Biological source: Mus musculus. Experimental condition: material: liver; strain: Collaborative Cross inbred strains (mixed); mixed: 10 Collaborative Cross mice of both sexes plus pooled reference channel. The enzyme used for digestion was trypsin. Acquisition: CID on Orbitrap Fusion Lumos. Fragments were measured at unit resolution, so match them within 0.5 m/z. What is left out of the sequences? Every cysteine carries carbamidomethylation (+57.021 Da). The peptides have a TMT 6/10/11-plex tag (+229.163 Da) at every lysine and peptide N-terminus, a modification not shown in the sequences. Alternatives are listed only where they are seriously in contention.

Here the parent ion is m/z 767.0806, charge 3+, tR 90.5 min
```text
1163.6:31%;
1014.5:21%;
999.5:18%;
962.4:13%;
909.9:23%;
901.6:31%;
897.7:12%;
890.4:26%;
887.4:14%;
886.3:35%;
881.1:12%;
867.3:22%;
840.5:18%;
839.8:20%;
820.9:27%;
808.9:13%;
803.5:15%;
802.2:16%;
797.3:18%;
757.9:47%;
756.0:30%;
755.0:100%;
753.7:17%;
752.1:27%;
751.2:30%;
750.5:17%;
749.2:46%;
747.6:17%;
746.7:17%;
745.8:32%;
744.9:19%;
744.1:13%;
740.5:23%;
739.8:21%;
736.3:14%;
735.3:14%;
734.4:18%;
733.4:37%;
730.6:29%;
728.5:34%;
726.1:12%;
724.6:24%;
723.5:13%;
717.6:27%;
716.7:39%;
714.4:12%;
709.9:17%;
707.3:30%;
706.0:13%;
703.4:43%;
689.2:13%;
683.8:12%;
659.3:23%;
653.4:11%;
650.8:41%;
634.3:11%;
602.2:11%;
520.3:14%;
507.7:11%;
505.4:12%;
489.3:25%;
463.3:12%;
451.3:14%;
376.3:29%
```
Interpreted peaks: 602.2 = y5 | 659.3 = y6 +G | 886.3 = y8 +NL | 999.5 = y9 +L | 733.4 = y13^2 | 1163.6 = b9 | 650.8 = b10^2 +H | 707.3 = b11^2 +L | 820.9 = b13^2 +NL | 887.4 = y8 iso1
Best hit: AFSGLESLEHLNLGENAIR
Assignment confidence: probable, 90%
Elemental formula: C98[13C]4H164N27[15N]O32
Mass error: +1.2 ppm
Explained intensity: 18%
Bonds covered: 6 of 18
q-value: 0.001
Source protein: Leucine-rich repeats and immunoglobulin-like domains protein 1 (Lrig1, P70193)
Location: 403-421
Taxon: Mus musculus
Order not shown by the fragments: A1-E6, S7-E9, N12-L13, E15-R19